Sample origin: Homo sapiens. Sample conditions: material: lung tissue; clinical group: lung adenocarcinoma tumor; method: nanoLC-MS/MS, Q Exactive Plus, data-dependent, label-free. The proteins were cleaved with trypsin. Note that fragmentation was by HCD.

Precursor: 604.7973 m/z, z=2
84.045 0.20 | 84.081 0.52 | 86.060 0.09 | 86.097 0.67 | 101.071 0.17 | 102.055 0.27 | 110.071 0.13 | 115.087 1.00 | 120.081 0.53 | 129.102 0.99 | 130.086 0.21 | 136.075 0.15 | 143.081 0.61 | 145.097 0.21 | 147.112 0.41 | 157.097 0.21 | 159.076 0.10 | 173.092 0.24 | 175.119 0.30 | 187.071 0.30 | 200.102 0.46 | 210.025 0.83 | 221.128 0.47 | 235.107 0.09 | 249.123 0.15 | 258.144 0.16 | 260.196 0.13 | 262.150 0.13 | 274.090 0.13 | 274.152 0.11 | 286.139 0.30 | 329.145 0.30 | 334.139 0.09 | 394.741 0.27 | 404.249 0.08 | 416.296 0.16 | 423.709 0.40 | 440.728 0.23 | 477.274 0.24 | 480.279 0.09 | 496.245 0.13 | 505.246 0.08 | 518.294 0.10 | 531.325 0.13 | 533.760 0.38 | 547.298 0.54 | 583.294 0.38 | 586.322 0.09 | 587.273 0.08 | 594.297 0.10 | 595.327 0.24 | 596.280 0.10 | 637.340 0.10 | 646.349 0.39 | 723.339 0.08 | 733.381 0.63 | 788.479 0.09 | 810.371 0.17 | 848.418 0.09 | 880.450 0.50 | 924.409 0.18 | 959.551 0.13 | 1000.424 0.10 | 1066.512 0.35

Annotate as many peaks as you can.
y1 = 147.112, y3 = 404.249, y4 = 518.294, y6 = 646.349, y7 = 733.381, y8 = 880.450, y8++ = 440.728, y9++ = 505.246, y10 = 1066.512, y10++ = 533.760, b1 = 143.081, b2 = 200.102, b3 = 329.145, y1-H2O = 129.102, y1-NH3 = 130.086, y2-H2O = 258.144, y9-H2O++ = 496.245, a1 = 115.087, p-NH3++ = 596.280, int GEF = 334.139, imm(E-H2O) = 84.045, imm(K-NH3) = 84.081, imm(E) = 102.055, imm(F) = 120.081

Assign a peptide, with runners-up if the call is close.
(carb)-VGEFSGANKEK, 99%

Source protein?
Thioredoxin (TXN, P10599), residues 86 to 96.